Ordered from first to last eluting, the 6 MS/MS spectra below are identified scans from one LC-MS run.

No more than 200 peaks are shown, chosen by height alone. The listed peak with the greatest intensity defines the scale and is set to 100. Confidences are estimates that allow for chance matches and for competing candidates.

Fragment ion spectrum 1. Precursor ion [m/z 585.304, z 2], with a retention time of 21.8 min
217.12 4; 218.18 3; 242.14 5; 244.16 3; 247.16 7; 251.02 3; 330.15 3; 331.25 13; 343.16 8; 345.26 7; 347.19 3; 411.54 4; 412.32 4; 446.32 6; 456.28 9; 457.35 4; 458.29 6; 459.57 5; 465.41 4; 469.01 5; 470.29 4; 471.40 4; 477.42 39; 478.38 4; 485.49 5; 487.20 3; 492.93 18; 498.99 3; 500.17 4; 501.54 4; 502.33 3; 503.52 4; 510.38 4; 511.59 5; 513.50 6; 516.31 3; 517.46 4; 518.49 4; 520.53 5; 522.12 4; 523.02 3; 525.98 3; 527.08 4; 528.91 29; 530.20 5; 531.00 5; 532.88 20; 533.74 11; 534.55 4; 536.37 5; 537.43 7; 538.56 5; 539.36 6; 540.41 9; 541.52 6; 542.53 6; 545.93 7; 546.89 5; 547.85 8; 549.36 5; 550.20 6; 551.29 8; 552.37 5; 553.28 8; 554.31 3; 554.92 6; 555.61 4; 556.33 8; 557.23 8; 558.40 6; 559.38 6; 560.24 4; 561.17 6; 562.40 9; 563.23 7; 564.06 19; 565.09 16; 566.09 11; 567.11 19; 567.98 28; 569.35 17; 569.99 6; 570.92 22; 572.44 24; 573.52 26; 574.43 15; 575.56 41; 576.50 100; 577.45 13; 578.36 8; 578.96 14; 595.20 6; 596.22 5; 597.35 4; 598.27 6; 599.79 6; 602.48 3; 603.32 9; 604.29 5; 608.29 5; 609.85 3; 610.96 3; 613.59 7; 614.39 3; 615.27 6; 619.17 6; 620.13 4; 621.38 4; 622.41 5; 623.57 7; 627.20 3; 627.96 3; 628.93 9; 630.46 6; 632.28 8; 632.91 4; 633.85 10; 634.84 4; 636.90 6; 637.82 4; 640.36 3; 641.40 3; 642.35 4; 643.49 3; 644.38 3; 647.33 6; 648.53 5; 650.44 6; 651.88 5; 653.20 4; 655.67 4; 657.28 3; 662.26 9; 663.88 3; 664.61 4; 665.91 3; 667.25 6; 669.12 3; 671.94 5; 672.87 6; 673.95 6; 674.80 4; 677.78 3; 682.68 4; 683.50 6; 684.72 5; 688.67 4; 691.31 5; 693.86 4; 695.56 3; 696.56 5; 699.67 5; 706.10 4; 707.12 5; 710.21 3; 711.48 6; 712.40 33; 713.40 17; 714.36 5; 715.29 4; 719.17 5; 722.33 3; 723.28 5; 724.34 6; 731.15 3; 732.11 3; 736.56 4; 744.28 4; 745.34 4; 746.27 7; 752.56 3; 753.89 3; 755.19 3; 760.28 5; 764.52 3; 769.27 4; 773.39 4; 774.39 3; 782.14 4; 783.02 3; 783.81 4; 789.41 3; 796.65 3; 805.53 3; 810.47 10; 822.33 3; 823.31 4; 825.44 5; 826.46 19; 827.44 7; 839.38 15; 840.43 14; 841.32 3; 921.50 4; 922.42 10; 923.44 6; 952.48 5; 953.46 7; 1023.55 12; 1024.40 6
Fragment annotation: {"576.50": "p-H2O^2+", "477.42": "y8^2+", "712.40": "y6", "528.91": "y9^2+", "713.40": "y6 13C", "839.38": "b7", "840.43": "y7", "331.25": "y3", "1023.55": "b9", "724.34": "b6", "458.29": "b4", "446.32": "y4", "1024.40": "b9 13C", "952.48": "b8", "217.12": "b2", "841.32": "y7 13C"}
Match: LCLQHEDLAK
Chance of being right: 0.90
Other candidates: none close

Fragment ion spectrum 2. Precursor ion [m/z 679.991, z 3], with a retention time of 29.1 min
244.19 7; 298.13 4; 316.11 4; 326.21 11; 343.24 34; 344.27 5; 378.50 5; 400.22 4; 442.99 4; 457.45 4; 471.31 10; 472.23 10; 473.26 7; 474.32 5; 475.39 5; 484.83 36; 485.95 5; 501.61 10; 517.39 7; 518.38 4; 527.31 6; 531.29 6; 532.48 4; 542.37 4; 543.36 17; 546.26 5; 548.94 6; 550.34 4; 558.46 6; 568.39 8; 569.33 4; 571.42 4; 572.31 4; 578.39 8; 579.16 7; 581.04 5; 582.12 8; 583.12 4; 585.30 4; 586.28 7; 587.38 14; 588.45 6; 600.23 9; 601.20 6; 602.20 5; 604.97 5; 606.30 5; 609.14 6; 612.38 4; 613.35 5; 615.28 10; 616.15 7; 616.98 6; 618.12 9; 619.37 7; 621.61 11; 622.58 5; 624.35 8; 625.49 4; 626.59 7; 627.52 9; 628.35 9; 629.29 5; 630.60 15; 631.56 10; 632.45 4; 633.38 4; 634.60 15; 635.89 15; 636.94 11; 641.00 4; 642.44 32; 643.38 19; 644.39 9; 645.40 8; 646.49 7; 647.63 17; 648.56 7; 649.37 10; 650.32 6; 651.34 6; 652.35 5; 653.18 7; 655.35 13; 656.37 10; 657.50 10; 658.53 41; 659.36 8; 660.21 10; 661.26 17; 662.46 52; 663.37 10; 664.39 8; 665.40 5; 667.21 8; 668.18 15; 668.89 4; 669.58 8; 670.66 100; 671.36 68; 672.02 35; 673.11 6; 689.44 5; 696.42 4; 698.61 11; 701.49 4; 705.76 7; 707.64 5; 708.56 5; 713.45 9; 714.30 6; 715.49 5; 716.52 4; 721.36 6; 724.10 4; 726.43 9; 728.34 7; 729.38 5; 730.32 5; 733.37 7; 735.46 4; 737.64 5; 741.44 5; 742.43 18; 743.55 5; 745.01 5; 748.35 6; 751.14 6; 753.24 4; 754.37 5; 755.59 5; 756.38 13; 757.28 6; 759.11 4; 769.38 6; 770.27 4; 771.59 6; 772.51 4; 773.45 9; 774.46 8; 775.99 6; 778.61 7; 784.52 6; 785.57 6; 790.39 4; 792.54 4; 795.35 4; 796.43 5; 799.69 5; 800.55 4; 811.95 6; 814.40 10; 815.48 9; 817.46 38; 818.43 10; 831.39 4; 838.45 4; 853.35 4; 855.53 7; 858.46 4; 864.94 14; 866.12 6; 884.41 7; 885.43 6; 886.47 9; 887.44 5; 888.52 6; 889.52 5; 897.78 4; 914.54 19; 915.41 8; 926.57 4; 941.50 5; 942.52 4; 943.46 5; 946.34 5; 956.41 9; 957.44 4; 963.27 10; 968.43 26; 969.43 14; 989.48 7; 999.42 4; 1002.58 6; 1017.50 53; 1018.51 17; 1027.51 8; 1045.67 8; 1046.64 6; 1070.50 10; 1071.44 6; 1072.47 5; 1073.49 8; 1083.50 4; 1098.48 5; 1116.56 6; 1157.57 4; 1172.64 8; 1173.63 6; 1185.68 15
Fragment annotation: {"484.83": "y8^2+", "968.43": "y8", "914.54": "y16^2+", "864.94": "y15^2+", "969.43": "y8 13C", "756.38": "y6 or b7", "698.61": "b13^2+", "963.27": "y17^2+", "1070.50": "b10", "884.41": "b8", "1071.44": "b10 13C", "941.50": "b9"}
Match: LPVCSQQQGEPDLTEHEK
Chance of being right: 0.90
Other candidates: none close

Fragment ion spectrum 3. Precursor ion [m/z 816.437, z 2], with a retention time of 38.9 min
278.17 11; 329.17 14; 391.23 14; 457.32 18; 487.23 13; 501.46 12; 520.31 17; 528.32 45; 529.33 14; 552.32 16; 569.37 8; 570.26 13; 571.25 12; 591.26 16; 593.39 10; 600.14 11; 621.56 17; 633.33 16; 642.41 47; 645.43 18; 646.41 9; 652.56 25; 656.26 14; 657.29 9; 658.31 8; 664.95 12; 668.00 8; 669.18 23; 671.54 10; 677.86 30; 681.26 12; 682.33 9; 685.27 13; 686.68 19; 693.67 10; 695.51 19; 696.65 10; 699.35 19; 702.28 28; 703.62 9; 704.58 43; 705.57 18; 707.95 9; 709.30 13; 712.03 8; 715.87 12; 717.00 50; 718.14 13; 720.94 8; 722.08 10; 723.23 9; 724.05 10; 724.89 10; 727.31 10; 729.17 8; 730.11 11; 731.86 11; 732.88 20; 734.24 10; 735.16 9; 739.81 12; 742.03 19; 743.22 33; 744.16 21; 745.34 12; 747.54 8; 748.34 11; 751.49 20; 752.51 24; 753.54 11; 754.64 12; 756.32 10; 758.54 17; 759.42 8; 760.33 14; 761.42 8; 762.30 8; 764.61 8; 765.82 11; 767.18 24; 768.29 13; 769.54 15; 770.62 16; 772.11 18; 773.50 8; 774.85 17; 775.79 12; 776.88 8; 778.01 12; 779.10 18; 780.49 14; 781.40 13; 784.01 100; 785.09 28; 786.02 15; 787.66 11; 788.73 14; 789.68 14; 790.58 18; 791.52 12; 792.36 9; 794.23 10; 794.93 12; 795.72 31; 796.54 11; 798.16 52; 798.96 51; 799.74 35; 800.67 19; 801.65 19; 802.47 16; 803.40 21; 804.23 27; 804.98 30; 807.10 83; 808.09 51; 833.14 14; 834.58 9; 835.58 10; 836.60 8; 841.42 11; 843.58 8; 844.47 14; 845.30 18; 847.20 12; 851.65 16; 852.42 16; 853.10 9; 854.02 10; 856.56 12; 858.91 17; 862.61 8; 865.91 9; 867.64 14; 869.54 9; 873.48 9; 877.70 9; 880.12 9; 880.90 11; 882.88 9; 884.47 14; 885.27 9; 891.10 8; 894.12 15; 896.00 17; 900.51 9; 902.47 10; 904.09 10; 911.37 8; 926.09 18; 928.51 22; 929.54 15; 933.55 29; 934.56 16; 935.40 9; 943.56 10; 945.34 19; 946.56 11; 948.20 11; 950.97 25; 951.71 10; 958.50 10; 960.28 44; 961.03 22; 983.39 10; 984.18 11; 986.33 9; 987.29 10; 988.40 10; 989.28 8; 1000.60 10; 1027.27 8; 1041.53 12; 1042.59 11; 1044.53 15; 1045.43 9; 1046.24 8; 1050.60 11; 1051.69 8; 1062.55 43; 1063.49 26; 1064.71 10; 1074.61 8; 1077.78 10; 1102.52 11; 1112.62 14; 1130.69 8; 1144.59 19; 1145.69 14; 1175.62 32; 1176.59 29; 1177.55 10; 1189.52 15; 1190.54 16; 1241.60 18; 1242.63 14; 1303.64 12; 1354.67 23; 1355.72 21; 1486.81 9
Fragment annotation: {"807.10": "p-H2O^2+", "717.00": "y12^2+", "704.58": "y6", "1062.55": "y9", "1175.62": "y10", "677.86": "b12^2+", "933.55": "y8", "1176.59": "y10 13C", "1063.49": "y9 13C", "1354.67": "b12", "928.51": "b8", "1355.72": "b12 13C", "699.35": "b6", "457.32": "b4", "705.57": "y6 13C", "1241.60": "b11", "520.31": "y4", "934.56": "y8 13C", "591.26": "y5", "552.32": "b5-H2O", "929.54": "b8 13C", "1112.62": "b10", "329.17": "b3", "1242.63": "b11 13C", "391.23": "y3", "1041.53": "b9", "1303.64": "y11", "278.17": "y2"}
Match: AKEKLENDIAEIMK
Chance of being right: 0.99
Other candidates: none close

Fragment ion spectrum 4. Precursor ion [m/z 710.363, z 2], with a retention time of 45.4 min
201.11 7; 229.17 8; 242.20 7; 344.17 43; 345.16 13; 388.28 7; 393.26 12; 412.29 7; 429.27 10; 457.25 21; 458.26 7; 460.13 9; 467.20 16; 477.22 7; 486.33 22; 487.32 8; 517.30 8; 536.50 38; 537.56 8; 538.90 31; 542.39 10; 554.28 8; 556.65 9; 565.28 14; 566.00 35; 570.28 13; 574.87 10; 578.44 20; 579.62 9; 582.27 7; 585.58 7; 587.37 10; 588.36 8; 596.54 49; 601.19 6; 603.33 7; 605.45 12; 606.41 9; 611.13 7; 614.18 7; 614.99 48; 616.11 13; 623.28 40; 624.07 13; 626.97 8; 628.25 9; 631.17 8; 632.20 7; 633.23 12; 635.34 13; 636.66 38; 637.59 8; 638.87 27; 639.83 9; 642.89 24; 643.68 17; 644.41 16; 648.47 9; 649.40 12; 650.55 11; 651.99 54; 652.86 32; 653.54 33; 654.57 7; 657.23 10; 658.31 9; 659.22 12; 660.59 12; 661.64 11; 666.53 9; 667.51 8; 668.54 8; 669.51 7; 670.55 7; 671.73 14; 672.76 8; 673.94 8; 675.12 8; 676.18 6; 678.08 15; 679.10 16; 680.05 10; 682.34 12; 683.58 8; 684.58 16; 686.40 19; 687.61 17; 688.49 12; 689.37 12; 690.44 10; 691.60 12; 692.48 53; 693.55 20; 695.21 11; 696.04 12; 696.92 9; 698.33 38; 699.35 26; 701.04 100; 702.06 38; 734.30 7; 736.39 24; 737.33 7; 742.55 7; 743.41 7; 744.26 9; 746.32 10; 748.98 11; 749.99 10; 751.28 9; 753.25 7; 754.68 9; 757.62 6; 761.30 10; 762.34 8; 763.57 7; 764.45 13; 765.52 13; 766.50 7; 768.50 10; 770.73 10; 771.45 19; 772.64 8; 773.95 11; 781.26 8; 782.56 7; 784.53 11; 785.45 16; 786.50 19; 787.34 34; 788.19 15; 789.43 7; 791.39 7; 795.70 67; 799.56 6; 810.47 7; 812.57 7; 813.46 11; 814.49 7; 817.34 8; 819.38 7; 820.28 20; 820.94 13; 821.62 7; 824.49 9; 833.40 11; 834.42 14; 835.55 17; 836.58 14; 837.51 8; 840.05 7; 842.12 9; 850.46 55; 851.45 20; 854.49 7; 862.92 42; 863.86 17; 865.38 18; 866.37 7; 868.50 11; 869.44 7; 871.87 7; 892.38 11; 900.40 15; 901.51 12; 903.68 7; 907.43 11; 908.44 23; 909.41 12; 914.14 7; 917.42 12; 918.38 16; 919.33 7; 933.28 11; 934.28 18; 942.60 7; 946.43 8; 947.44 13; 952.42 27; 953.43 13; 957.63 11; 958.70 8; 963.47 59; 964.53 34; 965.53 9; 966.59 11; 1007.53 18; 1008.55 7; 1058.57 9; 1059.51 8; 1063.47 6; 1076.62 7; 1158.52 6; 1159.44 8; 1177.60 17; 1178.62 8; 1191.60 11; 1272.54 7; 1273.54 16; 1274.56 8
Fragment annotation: {"701.04": "p-H2O^2+", "963.47": "y9", "850.46": "y8", "596.54": "y11^2+", "344.17": "b3", "964.53": "y9 13C", "538.90": "y10^2+", "736.39": "y7", "457.25": "b4", "851.45": "y8 13C", "578.44": "y5", "771.45": "b7", "1273.54": "b12", "570.28": "b5", "649.40": "y6", "393.26": "y3", "1191.60": "y11", "542.39": "a5", "429.27": "a4", "824.49": "b8-H2O", "579.62": "y5 13C", "1274.56": "b12 13C", "229.17": "b2", "946.43": "y9-NH3", "772.64": "b7 13C", "201.11": "a2", "1076.62": "y10", "458.26": "b4 13C", "737.33": "y7 13C", "1158.52": "b11"}
Match: DIDILNSAGKMDK
Chance of being right: 0.99
Other candidates: none close

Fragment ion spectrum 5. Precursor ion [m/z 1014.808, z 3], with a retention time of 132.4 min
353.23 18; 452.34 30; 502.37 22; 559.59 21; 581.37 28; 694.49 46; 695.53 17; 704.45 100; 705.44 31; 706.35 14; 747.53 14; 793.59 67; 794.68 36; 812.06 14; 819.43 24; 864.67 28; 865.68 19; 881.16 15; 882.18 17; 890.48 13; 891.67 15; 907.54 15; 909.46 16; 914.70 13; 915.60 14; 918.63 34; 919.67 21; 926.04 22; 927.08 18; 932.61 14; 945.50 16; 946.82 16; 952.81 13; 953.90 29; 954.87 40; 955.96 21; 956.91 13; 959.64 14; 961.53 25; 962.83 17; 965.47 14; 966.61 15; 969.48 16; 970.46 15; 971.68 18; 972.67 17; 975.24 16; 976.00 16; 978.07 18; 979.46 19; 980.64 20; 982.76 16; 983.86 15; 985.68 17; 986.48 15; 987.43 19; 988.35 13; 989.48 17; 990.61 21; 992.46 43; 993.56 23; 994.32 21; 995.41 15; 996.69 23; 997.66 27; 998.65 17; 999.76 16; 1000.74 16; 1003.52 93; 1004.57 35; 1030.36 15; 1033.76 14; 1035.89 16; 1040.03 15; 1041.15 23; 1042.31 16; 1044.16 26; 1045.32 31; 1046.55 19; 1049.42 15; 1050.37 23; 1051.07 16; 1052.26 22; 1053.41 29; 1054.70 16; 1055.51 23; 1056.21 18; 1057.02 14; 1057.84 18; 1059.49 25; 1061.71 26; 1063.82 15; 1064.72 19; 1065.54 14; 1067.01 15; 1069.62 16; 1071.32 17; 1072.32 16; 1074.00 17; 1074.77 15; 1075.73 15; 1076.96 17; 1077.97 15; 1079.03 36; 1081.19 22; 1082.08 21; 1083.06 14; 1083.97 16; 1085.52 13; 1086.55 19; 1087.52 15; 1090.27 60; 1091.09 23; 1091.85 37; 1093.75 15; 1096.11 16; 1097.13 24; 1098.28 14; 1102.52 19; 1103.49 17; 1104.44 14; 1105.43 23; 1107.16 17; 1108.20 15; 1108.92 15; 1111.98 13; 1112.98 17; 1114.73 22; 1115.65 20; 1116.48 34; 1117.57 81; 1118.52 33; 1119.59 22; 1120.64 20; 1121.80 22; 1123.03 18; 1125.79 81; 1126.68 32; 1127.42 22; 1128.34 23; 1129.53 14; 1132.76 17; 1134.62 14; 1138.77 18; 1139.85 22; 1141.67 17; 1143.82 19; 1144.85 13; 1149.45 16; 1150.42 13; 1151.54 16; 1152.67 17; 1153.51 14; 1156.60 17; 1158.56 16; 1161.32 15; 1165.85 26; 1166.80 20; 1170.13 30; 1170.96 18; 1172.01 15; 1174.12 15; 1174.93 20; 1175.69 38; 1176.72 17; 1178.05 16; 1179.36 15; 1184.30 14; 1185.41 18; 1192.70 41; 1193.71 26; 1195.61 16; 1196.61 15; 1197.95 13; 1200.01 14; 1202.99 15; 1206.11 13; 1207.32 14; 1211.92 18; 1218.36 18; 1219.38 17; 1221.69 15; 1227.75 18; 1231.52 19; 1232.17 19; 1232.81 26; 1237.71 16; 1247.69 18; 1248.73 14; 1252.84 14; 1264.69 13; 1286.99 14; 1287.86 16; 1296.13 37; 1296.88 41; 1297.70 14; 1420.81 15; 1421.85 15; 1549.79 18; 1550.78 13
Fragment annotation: {"704.45": "y6", "1003.52": "y9", "1125.79": "y20^2+", "1117.57": "y10", "793.59": "b7", "1090.27": "y19^2+", "694.49": "b6", "1192.70": "b11", "954.87": "b17-H2O^2+", "1296.13": "y23^2+", "794.68": "b7 13C", "1004.57": "y9 13C", "1118.52": "y10 13C", "705.44": "y6 13C", "452.34": "b4", "1170.13": "b21^2+", "581.37": "b5", "864.67": "b8", "1193.71": "b11 13C", "961.53": "y17^2+", "819.43": "y7", "926.04": "y16^2+", "865.68": "b8 13C", "1549.79": "b14", "695.53": "b6 13C", "1420.81": "b13", "1421.85": "b13 13C", "812.06": "y14^2+", "747.53": "y13^2+", "1264.69": "y11", "1550.78": "b14 13C"}
Match: [-17.0265]-QQLVELVAEQADLEQTFNPSDPDCVDR
Chance of being right: 0.90
Other candidates: none close

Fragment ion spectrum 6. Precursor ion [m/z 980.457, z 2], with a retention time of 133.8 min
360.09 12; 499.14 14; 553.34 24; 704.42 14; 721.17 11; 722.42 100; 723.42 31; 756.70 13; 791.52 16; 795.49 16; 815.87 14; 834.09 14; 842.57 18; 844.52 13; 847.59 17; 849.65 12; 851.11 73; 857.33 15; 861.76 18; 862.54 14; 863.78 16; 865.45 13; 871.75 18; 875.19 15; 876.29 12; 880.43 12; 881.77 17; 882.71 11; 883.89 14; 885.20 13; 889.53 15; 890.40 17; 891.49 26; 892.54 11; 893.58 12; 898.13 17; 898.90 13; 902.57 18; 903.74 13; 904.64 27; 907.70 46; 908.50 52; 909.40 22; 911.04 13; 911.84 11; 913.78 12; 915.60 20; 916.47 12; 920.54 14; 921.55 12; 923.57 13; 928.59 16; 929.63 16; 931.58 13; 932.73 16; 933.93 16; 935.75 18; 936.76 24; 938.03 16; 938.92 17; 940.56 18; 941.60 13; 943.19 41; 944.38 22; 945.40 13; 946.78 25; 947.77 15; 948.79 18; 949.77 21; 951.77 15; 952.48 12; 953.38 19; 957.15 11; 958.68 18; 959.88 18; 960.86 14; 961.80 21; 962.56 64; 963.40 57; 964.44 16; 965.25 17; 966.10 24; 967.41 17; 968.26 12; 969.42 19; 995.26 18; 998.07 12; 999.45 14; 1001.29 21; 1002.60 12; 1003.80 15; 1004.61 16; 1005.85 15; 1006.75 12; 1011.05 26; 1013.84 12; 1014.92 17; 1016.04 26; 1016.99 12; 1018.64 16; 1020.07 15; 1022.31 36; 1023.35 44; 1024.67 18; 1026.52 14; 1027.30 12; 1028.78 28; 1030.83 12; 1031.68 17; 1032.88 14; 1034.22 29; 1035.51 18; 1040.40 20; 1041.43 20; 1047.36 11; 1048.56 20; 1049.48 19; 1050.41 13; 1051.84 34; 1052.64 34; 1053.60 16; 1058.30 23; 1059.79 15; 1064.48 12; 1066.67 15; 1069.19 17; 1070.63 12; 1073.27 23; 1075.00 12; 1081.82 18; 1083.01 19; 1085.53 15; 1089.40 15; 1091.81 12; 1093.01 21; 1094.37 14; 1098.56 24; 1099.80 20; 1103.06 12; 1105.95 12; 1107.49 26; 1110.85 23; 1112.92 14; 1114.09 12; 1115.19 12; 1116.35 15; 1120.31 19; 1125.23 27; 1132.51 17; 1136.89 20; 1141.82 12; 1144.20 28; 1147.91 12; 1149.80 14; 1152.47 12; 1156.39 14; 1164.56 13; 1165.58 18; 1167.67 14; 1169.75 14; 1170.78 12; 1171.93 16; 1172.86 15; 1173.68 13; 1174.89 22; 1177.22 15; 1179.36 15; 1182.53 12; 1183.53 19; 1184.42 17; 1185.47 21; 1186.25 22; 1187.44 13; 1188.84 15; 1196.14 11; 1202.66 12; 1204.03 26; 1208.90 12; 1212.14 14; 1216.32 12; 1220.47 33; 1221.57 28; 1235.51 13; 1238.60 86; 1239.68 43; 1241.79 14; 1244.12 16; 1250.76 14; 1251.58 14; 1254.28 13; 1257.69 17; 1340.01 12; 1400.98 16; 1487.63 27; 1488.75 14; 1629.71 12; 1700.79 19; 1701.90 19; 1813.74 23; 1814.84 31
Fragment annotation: {"722.42": "y6", "1238.60": "b11", "908.50": "y7", "1239.68": "b11 13C", "723.42": "y6 13C", "1487.63": "y13", "891.49": "y7-NH3", "909.40": "y7 13C", "1701.90": "b15 13C", "1700.79": "b15", "1035.51": "b10-NH3", "704.42": "b7", "1488.75": "y13 13C", "1629.71": "b14", "892.54": "y7-NH3 13C"}
Match: DMLLSGSSFNWPYMAIQ
Chance of being right: 0.99
Other candidates: none close

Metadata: Organism: Homo sapiens. The study tests whether a commercial polyclonal anti-NCAPH2 antibody (B276) used to probe the condensin II interactome also pulls down SWI/SNF chromatin remodelling complex components. Immunoprecipitations from human HEK-293T nuclear lysates (crosslinked or not) with B276 were analysed by LC-MS/MS and scored against controls for enrichment. Immunoprecipitated proteins digested on beads; peptides on PepMap C18 trap and 50 cm PepMap C18 column, 4-32% ACN 90 min gradient; Orbitrap Fusion or Fusion Lumos, HCD fragmentation, ion-trap MS2, data-dependent acquisition. Sample conditions: extract: on-bead tryptic digest of immunoprecipitate; method: Orbitrap Fusion Lumos, 50 cm C18 column. Digestion was done with trypsin. Peptides were fragmented with CID. Fragment masses are of low resolution, good to about 0.5 m/z.